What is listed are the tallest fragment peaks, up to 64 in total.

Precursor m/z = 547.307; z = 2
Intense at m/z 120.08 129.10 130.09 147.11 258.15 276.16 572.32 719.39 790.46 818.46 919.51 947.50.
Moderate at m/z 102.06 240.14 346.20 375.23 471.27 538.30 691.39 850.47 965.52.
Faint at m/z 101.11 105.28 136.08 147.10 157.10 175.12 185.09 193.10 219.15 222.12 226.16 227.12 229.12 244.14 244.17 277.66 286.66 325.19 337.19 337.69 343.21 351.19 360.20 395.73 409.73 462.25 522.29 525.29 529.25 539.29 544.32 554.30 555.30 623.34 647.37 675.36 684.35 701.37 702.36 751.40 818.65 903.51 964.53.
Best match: SRVQTFVEK [confident]
Mods: none | Molecular formula: C48H80N14O15 | Theoretical neutral mass: 1092.5928 Da | Matched intensity: 87% | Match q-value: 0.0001 | Protein: Probable 6-oxopurine nucleoside phosphorylase (SAMN02745219_01221, A0A1M6EJX7) | Precursor neutral mass: 1092.599 Da | Order not fixed by the main ion series: S1-R2
Annotated peaks:
| m/z | ion |
|---|---|
| 818.46 | b7 |
| 719.39 | b6 |
| 947.50 | b8 |
| 147.11 | y1 |
| 790.46 | a7 |
| 258.15 | y2-18 |
| 129.10 | y1-18 |
| 276.16 | y2 |
| 130.09 | y1-17 |
| 572.32 | b5 |
| 120.08 | immonium F |
| 919.51 | a8 |
| 102.06 | immonium E |
| 538.30 | parent-18^2 |
| 691.39 | a6 |
| 375.23 | y3 |
| 850.47 | y7 |
| 471.27 | b4 |
| 227.12 | b2-17 |
| 360.20 | b6^2 |
| 351.19 | b6-18^2 |
| 554.30 | b5-18 |
| 286.66 | b5^2 |
| 623.34 | y5 |
| 522.29 | y4 |
| 244.14 | b2 |
| 544.32 | a5 |
| 751.40 | y6 |
| 409.73 | b7^2 |
| 101.11 | immonium K |
| 702.36 | b6-17 |
| 343.21 | b3 |
| 701.37 | b6-18 |
| 229.12 | int VE |
| 555.30 | b5-17 |
| 277.66 | b5-18^2 |

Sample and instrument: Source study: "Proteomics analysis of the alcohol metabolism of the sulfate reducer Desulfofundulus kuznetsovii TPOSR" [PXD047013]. Organism of origin: Desulfofundulus sp. TPOSR. Conditions of this sample: strain: TPOSR (DSM 110707); genome: GCF_011393055.1; material: cells; treatment: lactate (20 mM) as electron donor; time: mid-exponential phase. Proteins were proteolysed with trypsin. Fragmentation by HCD; spectra measured on Orbitrap Exploris 480.